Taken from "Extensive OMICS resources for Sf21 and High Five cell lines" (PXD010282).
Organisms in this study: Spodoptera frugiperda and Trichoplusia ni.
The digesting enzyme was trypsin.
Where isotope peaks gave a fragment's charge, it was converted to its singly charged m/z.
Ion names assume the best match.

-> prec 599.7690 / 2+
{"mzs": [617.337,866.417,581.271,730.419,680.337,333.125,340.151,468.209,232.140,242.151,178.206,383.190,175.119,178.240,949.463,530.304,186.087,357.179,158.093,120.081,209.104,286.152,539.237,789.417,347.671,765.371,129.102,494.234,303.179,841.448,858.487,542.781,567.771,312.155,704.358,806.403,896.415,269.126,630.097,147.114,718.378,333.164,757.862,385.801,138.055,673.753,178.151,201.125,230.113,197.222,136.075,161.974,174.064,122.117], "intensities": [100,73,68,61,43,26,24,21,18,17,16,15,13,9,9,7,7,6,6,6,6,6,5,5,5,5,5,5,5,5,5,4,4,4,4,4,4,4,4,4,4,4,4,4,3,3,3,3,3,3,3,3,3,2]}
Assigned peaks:
175.119: y_1 +R
232.140: y_2 +G
494.234: y_4 +FD
581.271: y_5 +S
680.337: y_6 +V
866.417: y_7 +W
186.087: b_2 +NA
333.125: b_3 +M[Oxidation]
269.126: b_3-64
158.093: a_2
567.771: prec-64(2+)
120.081: immonium F
Suggested sequence: NAM[Oxidation]WVSFDGR
Match probability: 0.99
Could also be: none in contention
Stretches of unproven order: N1-A2, F7-D8